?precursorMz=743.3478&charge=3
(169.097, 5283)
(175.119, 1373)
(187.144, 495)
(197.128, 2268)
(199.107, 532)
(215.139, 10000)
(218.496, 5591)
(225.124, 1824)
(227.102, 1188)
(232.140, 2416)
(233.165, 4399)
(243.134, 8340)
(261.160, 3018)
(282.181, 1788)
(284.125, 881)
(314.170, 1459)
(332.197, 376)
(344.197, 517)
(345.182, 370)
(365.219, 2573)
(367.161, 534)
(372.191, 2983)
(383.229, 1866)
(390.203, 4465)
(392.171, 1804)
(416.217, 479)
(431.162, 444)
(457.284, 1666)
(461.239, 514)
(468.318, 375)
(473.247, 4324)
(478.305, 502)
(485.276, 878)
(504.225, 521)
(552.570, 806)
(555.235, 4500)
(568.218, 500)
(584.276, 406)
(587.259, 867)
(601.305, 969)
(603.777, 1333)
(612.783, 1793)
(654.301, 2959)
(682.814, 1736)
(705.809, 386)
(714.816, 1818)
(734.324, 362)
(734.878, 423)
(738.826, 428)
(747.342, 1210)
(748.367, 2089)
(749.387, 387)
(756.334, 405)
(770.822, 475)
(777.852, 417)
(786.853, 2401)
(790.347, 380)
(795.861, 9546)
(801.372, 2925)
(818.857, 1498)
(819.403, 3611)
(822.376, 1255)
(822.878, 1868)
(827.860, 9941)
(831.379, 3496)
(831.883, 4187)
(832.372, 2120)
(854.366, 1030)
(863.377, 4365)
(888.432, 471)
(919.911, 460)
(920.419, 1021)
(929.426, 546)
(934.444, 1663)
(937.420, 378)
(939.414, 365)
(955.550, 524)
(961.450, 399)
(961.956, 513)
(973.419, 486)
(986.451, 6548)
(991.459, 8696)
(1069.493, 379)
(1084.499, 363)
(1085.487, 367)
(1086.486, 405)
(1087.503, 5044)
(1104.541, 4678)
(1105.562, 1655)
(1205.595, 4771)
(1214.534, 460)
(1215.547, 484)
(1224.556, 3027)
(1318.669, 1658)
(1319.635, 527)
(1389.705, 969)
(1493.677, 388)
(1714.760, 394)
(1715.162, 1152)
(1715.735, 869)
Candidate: ELFIAPEGM[Oxidation]HTGQFVYC[Carbamidomethyl]GR
Match confidence: 99%
Elemental formula: C99H146N26O29S2
Explained intensity: 60%
Backbone bonds with an ion: 15 of 18
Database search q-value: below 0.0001
Precursor neutral mass: 2227.022 Da
Identified fragments: 215.139 [a2]; 827.860 [y14(2+)]; 795.861 [y14-64(2+)]; 243.134 [b2]; 986.451 [y8]; 169.097 [int AP]; 1087.503 [y9]; 555.235 [y4]; 390.203 [b3]; 233.165 [int LF-28]; 863.377 [y15(2+)]; 831.883 [y15-64(2+)+i]; 831.379 [y15-64(2+)]; 1224.556 [y10]; 261.160 [int LF]; 372.191 [b3-18]; 654.301 [y5]; 801.372 [y6]; 232.140 [y2]; 225.124 [b2-18]; 714.816 [y12(2+)]; 392.171 [y3]; 612.783 [y10(2+)]; 282.181 [int IAP]; 682.814 [y12-64(2+)]; 818.857 [y14-18(2+)]; 175.119 [y1]; 603.777 [y10-18(2+)]; 227.102 [int PE]; 854.366 [y15-18(2+)]; 284.125 [int PEG]; 485.276 [b4-18]; 929.426 [y7]; 199.107 [int PE-28]; 568.218 [int PEGM[Oxidation]H]; 770.822 [y13-17(2+)]; 919.911 [y16(2+)]; 431.162 [int PEGM[Oxidation]]; 1069.493 [y9-18]; 332.197 [int FIA]

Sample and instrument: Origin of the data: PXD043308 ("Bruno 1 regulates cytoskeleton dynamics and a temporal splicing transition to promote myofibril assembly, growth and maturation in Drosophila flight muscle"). The sample originates from Drosophila melanogaster. Digestion protease: trypsin. The instrument in this experiment was Q Exactive HF; ions were fragmented by HCD.